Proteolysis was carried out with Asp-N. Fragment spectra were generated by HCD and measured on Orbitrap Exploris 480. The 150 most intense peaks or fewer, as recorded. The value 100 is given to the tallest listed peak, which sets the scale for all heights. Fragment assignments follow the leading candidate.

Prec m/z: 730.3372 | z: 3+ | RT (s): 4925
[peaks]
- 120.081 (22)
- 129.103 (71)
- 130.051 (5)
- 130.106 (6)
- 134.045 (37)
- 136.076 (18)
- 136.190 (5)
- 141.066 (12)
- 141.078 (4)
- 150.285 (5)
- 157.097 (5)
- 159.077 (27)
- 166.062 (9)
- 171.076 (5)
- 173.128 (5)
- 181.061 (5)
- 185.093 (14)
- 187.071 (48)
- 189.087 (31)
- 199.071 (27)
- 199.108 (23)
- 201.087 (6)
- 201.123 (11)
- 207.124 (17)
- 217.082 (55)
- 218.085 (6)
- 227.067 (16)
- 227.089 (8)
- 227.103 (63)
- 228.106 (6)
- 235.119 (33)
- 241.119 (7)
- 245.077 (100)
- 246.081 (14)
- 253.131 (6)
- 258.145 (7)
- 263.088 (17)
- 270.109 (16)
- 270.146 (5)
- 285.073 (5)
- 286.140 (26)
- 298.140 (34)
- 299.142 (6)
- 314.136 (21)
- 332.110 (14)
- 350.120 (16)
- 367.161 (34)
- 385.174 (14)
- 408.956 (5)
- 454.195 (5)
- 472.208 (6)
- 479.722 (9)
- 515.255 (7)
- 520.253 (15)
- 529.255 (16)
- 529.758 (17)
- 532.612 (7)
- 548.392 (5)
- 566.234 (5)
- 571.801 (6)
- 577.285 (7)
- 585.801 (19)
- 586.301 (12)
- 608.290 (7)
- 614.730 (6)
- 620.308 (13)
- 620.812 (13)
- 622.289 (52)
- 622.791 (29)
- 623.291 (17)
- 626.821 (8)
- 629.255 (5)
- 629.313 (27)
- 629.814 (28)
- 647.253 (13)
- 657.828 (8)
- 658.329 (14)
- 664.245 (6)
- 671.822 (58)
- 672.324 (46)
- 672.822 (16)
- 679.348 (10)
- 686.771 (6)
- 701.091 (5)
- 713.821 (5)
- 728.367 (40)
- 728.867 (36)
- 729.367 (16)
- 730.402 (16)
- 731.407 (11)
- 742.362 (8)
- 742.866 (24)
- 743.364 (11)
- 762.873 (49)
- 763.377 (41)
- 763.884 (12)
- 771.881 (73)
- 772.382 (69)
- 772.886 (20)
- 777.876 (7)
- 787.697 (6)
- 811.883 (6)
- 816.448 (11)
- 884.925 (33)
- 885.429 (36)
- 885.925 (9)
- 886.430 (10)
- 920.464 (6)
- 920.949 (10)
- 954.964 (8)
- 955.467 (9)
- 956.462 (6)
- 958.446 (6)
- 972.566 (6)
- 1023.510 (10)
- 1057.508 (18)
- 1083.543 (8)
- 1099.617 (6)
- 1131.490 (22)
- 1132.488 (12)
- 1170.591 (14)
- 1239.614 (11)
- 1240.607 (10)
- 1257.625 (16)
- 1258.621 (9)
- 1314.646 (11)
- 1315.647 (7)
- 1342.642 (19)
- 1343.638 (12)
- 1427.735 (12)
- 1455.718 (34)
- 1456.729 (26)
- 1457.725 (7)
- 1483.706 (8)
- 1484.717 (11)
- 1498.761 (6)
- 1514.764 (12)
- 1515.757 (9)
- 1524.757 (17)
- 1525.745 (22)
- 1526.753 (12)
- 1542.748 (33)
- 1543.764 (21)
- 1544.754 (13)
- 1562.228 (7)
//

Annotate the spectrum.
134.045 y1, 263.088 y2, 350.120 y3, 647.253 y6, 187.071 b2, 286.140 b3, 520.253 b5, 1083.543 b9, 622.289 b10²⁺, 1342.642 b11, 671.822 b11²⁺, 1455.718 b12, 728.367 b12²⁺, 1542.748 b13, 771.881 b13²⁺, 884.925 b15²⁺, 245.077 y2-H2O, 332.110 y3-H2O, 1524.757 b13-H2O, 762.873 b13-H2O²⁺, 954.964 b17-H2O²⁺, 159.077 a2, 258.145 a3, 1314.646 a11, 1427.735 a12, 1514.764 a13, 157.097 internal SP-CO, 173.128 internal LS-CO, 185.093 internal SP, 189.087 internal SE-CO, 199.071 internal SE-H2O, 199.108 internal PE-CO, 201.087 internal EA, 201.123 internal LS, 207.124 internal PH-CO, 217.082 internal SE, 227.103 internal PE, 235.119 internal PH, 298.140 internal PEA, 314.136 internal SPE, 385.174 internal SPEA, 120.081 imm(F), 136.076 imm(Y), 218.085 internal SE M+1, 228.106 internal PE M+1, 246.081 y2-H2O M+1, 299.142 internal PEA M+1, 622.791 b10²⁺ M+1, 623.291 b10²⁺ M+2, 672.324 b11²⁺ M+1, 672.822 b11²⁺ M+2, 728.867 b12²⁺ M+1, 729.367 b12²⁺ M+2, 763.377 b13-H2O²⁺ M+1, 763.884 b13-H2O²⁺ M+2, 772.382 b13²⁺ M+1, 772.886 b13²⁺ M+2, 885.429 b15²⁺ M+1, 885.925 b15²⁺ M+2, 886.430 b15²⁺ M+3, 955.467 b17-H2O²⁺ M+1, 1315.647 a11 M+1, 1343.638 b11 M+1, 1456.729 b12 M+1, 1457.725 b12 M+2, 1515.757 a13 M+1, 1543.764 b13 M+1, 1544.754 b13 M+2

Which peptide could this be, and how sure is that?
DAVPHPRFYC(cam)VLSPEASED
ID confidence: near certain

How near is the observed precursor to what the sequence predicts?
Theoretical m/z 730.3371; mass error +0.1 ppm.